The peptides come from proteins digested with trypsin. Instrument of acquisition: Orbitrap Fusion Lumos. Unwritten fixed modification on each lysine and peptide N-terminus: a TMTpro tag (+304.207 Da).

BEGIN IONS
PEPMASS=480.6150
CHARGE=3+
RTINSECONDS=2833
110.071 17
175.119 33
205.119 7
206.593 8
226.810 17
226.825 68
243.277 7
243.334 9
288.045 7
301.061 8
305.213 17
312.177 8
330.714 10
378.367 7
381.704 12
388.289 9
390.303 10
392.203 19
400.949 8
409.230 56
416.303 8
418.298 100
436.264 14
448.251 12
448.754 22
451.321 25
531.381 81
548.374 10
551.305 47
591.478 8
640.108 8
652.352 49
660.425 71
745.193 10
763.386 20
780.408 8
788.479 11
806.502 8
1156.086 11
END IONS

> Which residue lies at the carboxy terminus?
That is arginine (R).

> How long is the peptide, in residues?
Length: 10 residues.

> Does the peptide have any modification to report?
Negative.

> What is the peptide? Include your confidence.
LLEQTAAPHR [very strong]

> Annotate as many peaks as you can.
y1: 175.119
y2: 312.177
y3: 409.230
y3 2+: 205.119
y5: 551.305
y6: 652.352
y7: 780.408
b1: 418.298
b2: 531.381
b3: 660.425
b4: 788.479
y3-NH3: 392.203
y7-NH3: 763.386
y7-H2O 2+: 381.704
a1: 390.303
Imm-H: 110.071
tag ion: 305.213

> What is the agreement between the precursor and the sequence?
The calculated m/z comes out at 480.6145, for an error of +1.0 ppm.

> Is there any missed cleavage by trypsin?
No missed sites.

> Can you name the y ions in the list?
y1, y2, y3, y5, y6 and y7.

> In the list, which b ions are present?
b1, b2, b3 and b4.